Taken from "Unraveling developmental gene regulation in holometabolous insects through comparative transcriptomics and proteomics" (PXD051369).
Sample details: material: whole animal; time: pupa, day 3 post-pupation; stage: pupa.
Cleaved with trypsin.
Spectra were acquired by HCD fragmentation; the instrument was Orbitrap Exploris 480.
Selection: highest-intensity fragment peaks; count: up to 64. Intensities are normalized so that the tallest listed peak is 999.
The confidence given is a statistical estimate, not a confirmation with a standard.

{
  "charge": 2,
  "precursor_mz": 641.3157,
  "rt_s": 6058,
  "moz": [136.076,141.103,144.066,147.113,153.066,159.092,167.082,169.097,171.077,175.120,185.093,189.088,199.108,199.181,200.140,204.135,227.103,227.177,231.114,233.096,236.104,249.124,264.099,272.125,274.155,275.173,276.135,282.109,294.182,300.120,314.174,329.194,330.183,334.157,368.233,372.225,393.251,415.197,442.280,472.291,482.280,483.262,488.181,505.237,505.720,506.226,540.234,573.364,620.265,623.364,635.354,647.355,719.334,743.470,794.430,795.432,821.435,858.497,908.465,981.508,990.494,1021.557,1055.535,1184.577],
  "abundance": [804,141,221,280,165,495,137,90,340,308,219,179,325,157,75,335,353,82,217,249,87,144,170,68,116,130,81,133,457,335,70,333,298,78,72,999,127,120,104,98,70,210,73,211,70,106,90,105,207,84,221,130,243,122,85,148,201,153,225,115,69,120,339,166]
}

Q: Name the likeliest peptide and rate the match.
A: PEFSWYSPLR
Confidence in the match: 0.99

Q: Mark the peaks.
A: 136.076 imm Y | 159.092 imm W | 175.120 y1 | 199.108 a2 | 227.103 b2 | 368.233 y3-NH3 | 472.291 y4 | 635.354 y5 | 821.435 y6 | 908.465 y7 | 1055.535 y8 | 1184.577 y9